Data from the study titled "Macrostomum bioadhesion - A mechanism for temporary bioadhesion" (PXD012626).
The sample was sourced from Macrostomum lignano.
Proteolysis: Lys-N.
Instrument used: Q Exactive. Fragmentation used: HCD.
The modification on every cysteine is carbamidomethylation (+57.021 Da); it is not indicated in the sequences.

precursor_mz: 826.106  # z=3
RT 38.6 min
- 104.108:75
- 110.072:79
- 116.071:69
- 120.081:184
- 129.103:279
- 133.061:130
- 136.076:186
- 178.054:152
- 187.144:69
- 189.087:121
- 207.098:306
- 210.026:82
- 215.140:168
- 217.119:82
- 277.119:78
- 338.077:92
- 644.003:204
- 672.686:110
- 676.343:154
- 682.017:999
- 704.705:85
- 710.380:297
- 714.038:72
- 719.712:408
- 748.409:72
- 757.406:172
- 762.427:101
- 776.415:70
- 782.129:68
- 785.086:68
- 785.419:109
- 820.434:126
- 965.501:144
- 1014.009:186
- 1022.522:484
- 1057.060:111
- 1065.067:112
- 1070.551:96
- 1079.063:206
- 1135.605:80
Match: KRNRERLAEQLEEYNNLLTS
Conf.: 90%
Competing matches: none
Modified residues: none
Monoisotopic mass: 2475.2830 Da
Bond coverage: 5 of 19
Precursor neutral mass: 2475.296 Da
Order taken from the database: K1-E12, E13-N15, T19-S20
Labelled peaks: 136.076 immonium Y, 189.087 y2-H2O, 207.098 y2, 762.427 b12^2+, 820.434 prec-NH3^3+, 965.501 b15^2+, 1014.009 b16-NH3^2+, 1022.522 b16^2+, 1070.551 b17-NH3^2+, 1079.063 b17^2+, 1135.605 b18^2+